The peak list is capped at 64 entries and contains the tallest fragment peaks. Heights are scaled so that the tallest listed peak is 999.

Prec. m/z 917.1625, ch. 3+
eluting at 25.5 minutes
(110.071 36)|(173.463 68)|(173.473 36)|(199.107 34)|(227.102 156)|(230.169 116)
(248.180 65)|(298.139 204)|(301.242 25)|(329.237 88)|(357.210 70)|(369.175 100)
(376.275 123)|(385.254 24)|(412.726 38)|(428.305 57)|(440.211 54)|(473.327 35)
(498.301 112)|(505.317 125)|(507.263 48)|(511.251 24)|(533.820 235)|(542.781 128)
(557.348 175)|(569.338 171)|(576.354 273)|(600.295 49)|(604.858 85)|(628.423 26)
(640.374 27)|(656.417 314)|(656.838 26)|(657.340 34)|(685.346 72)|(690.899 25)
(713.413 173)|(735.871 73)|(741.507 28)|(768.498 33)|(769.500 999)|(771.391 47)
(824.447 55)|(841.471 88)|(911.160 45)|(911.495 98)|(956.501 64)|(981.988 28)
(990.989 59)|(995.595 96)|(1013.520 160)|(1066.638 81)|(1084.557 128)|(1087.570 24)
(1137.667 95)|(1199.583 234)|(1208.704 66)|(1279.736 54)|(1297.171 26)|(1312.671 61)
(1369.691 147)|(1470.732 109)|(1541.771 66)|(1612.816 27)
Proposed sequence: [TMT6plex]-VVEVLPEAAAATGIDAGDQHAEK[TMT6plex]
How sure: 99%
Close rivals: -
Elemental formula: C114[13C]8H199N29[15N]2O40 | Calculated mass: 2748.4700 Da | Error: -1.6 ppm | Explained intensity: 85% | Order not fixed by the main ion series: P6-E7
Annotation:
(110.071 36) "immonium H"|(173.463 68) "n/a"|(173.473 36) "n/a"|(199.107 34) "PE-CO internal"|(227.102 156) "PE internal"|(230.169 116) "whole tag"
(248.180 65) "n/a"|(298.139 204) "PEA internal"|(301.242 25) "a(1)"|(329.237 88) "b(1)"|(357.210 70) "y(4)++"|(369.175 100) "PEAA internal"
(376.275 123) "y(1)"|(385.254 24) "n/a"|(412.726 38) "y(5)-NH3++"|(428.305 57) "b(2)"|(440.211 54) "PEAAA internal"|(473.327 35) "n/a"
(498.301 112) "n/a"|(505.317 125) "y(2)"|(507.263 48) "y(7)++"|(511.251 24) "PEAAAA internal"|(533.820 235) "n/a"|(542.781 128) "y(8)++"
(557.348 175) "b(3)"|(569.338 171) "n/a"|(576.354 273) "y(3)"|(600.295 49) "y(9)++"|(604.858 85) "n/a"|(628.423 26) "a(4)"
(640.374 27) "n/a"|(656.417 314) "b(4)"|(656.838 26) "y(10)++"|(657.340 34) "y(10)++ isotope"|(685.346 72) "y(11)++"|(690.899 25) "n/a"
(713.413 173) "y(4)"|(735.871 73) "y(12)++"|(741.507 28) "a(5)"|(768.498 33) "n/a"|(769.500 999) "b(5)"|(771.391 47) "y(13)++"
(824.447 55) "y(5)-NH3"|(841.471 88) "y(5)"|(911.160 45) "p-H2O+++"|(911.495 98) "p-NH3+++"|(956.501 64) "y(6)"|(981.988 28) "y(18)-H2O++"
(990.989 59) "y(18)++"|(995.595 96) "b(7)"|(1013.520 160) "y(7)"|(1066.638 81) "b(8)"|(1084.557 128) "y(8)"|(1087.570 24) "b(20)++"
(1137.667 95) "b(9)"|(1199.583 234) "y(9)"|(1208.704 66) "b(10)"|(1279.736 54) "b(11)"|(1297.171 26) "n/a"|(1312.671 61) "y(10)"
(1369.691 147) "y(11)"|(1470.732 109) "y(12)"|(1541.771 66) "y(13)"|(1612.816 27) "y(14)"

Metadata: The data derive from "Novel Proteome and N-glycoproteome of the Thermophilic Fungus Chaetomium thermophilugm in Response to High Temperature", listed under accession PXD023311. The sample originates from Thermochaetoides thermophila. Conditions of this sample: strain: CGMCC 3.17990; material: mycelium; medium: CCM medium; time: 3 days growth; temperature: 30, 50 and 55 °C mixed in one TMT set; fraction: 8. Digestion was done with trypsin. Fragmentation by HCD; spectra measured on Q Exactive Plus.